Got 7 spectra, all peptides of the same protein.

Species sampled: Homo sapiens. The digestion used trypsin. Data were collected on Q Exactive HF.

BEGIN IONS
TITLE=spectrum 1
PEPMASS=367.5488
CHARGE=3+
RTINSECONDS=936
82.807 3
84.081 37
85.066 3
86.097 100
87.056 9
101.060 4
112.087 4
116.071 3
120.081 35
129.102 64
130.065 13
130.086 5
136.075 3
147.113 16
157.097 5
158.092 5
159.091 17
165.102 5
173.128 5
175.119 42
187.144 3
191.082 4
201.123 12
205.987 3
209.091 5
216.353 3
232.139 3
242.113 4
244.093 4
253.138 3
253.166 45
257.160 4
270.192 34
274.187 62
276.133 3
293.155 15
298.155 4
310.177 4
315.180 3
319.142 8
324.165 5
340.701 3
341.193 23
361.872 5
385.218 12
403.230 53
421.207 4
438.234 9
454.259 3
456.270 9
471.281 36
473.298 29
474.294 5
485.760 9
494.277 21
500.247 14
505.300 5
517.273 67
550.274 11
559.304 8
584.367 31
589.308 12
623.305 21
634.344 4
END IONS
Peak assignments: 175.119 [y1+] | 274.187 [y2+] | 403.230 [y3+] | 517.273 [y4+] | 494.277 [y7++] | 270.192 [b2+] | 456.270 [b3+] | 584.367 [b4+] | 158.092 [y1-NH3+] | 257.160 [y2-NH3+] | 385.218 [y3-H2O+] | 500.247 [y4-NH3+] | 485.760 [y7-NH3++] | 253.166 [b2-NH3+] | 340.701 [b5-H2O++] | 341.193 [b5-NH3++] | 361.872 [parent-NH3+++] | 244.093 [internal NE] | 315.180 [internal WK] | 471.281 [internal RWK] | 84.081 [Imm-K-NH3] | 86.097 [Imm-L/I] | 87.056 [Imm-N] | 112.087 [Imm-R-NH3] | 159.091 [Imm-W]
Match: IRWKNEVR [confident, 99%]

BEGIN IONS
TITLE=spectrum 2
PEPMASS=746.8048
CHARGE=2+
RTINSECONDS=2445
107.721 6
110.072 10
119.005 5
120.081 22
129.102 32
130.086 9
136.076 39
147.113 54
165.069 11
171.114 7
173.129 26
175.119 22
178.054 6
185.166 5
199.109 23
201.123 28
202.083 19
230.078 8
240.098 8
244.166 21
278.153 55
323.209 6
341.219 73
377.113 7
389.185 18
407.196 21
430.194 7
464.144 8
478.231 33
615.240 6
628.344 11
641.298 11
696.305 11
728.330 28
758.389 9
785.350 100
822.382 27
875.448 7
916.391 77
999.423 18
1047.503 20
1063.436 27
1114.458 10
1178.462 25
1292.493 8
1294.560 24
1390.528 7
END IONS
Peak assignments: 147.113 [y1+] | 278.153 [y2+] | 407.196 [y3+] | 478.231 [y4+] | 641.298 [y5+] | 728.330 [y6+] | 785.350 [y7+] | 916.391 [y8+] | 1063.436 [y9+] | 1178.462 [y10+] | 1292.493 [y11+] | 201.123 [b2+] | 430.194 [b4+] | 129.102 [y1-H2O+] | 130.086 [y1-NH3+] | 389.185 [y3-H2O+] | 999.423 [y9-CH4SO+] | 1114.458 [y10-CH4SO+] | 173.129 [a2+] | 202.083 [internal SN] | 230.078 [internal ND] | 377.113 [internal NDM[Oxidation]] | 464.144 [internal SNDM[Oxidation]] | 136.076 [Imm-Y]
Match: LSNDM[Oxidation]MGSYAEMK [fairly confident, 90%]

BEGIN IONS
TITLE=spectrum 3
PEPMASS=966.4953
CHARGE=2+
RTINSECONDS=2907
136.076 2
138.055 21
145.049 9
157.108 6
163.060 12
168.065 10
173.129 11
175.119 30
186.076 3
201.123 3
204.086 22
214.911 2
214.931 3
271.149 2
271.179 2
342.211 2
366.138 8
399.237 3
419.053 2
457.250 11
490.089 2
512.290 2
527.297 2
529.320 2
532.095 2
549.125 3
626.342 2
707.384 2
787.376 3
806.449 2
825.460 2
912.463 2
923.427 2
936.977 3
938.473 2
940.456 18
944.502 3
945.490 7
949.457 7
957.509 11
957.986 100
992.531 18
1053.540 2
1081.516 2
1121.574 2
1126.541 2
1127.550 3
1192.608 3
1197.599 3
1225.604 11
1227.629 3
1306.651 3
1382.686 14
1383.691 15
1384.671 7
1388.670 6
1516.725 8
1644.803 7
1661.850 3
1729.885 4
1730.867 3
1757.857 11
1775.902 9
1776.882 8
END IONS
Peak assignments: 175.119 [y1+] | 707.384 [y6+] | 806.449 [y7+] | 992.531 [y8+] | 1121.574 [y9+] | 1192.608 [y10+] | 1306.651 [y11+] | 1661.850 [y14+] | 1775.902 [y15+] | 271.149 [b2+] | 512.290 [b4+] | 626.342 [b5+] | 940.456 [b8+] | 1126.541 [b9+] | 1225.604 [b10+] | 1388.670 [b11+] | 1516.725 [b12+] | 787.376 [b13++] | 1644.803 [b14+] | 1757.857 [b15+] | 157.108 [y1-H2O+] | 271.179 [y2-NH3+] | 342.211 [y3-NH3+] | 399.237 [y4-NH3+] | 527.297 [y5-NH3+] | 923.427 [b8-NH3+] | 912.463 [a8+] | 957.986 [parent-NH3++] | 136.076 [Imm-Y] | 1127.550 [b9+ isotope]
Match: RNLQNNAEWVYQGAIR [confident, 99%]

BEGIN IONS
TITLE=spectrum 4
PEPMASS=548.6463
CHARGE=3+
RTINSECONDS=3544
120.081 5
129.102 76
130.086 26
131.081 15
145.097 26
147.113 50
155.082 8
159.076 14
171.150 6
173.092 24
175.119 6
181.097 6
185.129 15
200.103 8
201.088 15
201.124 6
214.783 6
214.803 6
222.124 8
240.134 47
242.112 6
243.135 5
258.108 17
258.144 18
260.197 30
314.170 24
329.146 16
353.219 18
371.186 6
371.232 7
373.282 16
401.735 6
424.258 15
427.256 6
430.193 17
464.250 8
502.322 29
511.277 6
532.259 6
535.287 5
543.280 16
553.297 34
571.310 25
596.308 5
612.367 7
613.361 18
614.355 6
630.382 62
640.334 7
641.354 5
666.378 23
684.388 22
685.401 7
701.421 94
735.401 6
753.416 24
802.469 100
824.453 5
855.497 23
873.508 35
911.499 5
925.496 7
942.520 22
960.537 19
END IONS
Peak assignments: 147.113 [y1+] | 260.197 [y2+] | 373.282 [y3+] | 502.322 [y4+] | 630.382 [y5+] | 701.421 [y6+] | 802.469 [y7+] | 401.735 [y7++] | 873.508 [y8+] | 960.537 [y9+] | 258.144 [b2+] | 371.232 [b3+] | 571.310 [b5+] | 684.388 [b6+] | 129.102 [y1-H2O+] | 130.086 [y1-NH3+] | 612.367 [y5-H2O+] | 613.361 [y5-NH3+] | 855.497 [y8-H2O+] | 942.520 [y9-H2O+] | 240.134 [b2-H2O+] | 353.219 [b3-H2O+] | 424.258 [b4-H2O+] | 553.297 [b5-H2O+] | 666.378 [b6-H2O+] | 753.416 [b7-H2O+] | 824.453 [b8-H2O+] | 925.496 [b9-H2O+] | 131.081 [internal SA-CO] | 145.097 [internal AT-CO] | 155.082 [internal AT-H2O] | 159.076 [internal SA] | 173.092 [internal AT] | 185.129 [internal IA] | 200.103 [internal AQ] | 201.088 [internal AE] | 201.124 [internal LS] | 243.135 [internal EL] | 258.108 [internal QE] | 314.170 [internal IAE] | 329.146 [internal AQE] | 427.256 [internal IAEL] | 430.193 [internal TAQE]
Match: EKIAELSATAQEIIK [confident, 99%]

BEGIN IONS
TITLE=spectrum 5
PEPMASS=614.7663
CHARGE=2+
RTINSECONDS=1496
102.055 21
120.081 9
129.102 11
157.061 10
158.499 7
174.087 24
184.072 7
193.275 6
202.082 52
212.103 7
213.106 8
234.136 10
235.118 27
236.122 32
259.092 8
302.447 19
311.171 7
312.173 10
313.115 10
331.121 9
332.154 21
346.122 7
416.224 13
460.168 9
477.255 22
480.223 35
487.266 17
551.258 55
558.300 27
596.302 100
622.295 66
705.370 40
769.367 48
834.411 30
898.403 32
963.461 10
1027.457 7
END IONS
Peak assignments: 480.223 [y4+] | 551.258 [y5+] | 622.295 [y6+] | 769.367 [y7+] | 898.403 [y8+] | 1027.457 [y9+] | 202.082 [b2+] | 331.121 [b3+] | 460.168 [b4+] | 416.224 [y4-CH4SO+] | 487.266 [y5-CH4SO+] | 558.300 [y6-CH4SO+] | 705.370 [y7-CH4SO+] | 834.411 [y8-CH4SO+] | 184.072 [b2-H2O+] | 313.115 [b3-H2O+] | 174.087 [a2+] | 259.092 [internal EE] | 346.122 [internal SEE] | 102.055 [Imm-E] | 120.081 [Imm-F]
Match: NSEEFAAAM[Oxidation]SR [confident, 99%]

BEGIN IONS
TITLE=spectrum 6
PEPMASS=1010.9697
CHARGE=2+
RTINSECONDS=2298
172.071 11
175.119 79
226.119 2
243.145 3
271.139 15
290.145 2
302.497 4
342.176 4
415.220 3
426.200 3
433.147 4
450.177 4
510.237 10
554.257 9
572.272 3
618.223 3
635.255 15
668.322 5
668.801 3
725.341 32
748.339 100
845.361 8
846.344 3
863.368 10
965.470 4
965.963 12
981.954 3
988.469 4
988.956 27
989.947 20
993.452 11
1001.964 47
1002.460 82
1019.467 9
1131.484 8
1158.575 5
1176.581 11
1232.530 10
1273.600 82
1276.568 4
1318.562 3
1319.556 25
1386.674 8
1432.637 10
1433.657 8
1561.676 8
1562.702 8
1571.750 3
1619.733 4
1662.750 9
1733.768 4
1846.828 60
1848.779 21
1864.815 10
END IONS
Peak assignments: 175.119 [y1+] | 290.145 [y2+] | 450.177 [y3+] | 635.255 [y5+] | 748.339 [y6+] | 863.368 [y7+] | 1019.467 [y8+] | 668.801 [y11++] | 725.341 [y12++] | 172.071 [b2+] | 271.139 [b3+] | 342.176 [b4+] | 572.272 [b6+] | 1002.460 [b10+] | 1158.575 [b11+] | 1273.600 [b12+] | 1386.674 [b13+] | 1571.750 [b15+] | 1846.828 [b17+] | 433.147 [y3-NH3+] | 618.223 [y5-NH3+] | 845.361 [y7-H2O+] | 846.344 [y7-NH3+] | 1131.484 [y9-NH3+] | 1232.530 [y10-NH3+] | 1318.562 [y11-H2O+] | 1319.556 [y11-NH3+] | 1432.637 [y12-NH3+] | 1561.676 [y13-NH3+] | 1662.750 [y14-NH3+] | 1733.768 [y15-NH3+] | 426.200 [b5-NH3+] | 554.257 [b6-H2O+] | 668.322 [b7-NH3+] | 243.145 [a3+] | 1001.964 [parent-H2O++] | 415.220 [internal ATEI]
Match: GNVATEISTERDLGQC[Carbamidomethyl]DR [confident, 99%]

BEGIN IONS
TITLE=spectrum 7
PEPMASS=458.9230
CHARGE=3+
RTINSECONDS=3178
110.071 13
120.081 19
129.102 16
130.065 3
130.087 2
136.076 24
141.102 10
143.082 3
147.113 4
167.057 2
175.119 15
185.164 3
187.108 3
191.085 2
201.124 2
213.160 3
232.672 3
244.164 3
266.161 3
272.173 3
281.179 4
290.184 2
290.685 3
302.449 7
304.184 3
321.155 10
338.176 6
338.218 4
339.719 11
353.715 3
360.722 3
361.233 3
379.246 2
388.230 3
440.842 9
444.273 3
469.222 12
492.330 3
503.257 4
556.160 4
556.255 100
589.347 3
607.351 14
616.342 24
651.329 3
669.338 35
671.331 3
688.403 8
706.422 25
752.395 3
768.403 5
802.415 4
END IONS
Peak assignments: 175.119 [y1+] | 338.176 [y2+] | 469.222 [y3+] | 556.255 [y4+] | 669.338 [y5+] | 768.403 [y6+] | 266.161 [b2+] | 379.246 [b3+] | 492.330 [b4+] | 607.351 [b5+] | 304.184 [b5++] | 706.422 [b6+] | 353.715 [b6++] | 321.155 [y2-NH3+] | 651.329 [y5-H2O+] | 361.233 [b3-H2O+] | 589.347 [b5-H2O+] | 688.403 [b6-H2O+] | 185.164 [internal VI-CO] | 201.124 [internal IS] | 213.160 [internal VI] | 110.071 [Imm-H] | 136.076 [Imm-Y]
Match: HKLIDVISMYR [confident, 99%]

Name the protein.
Apolipoprotein B-100 (APOB, P04114).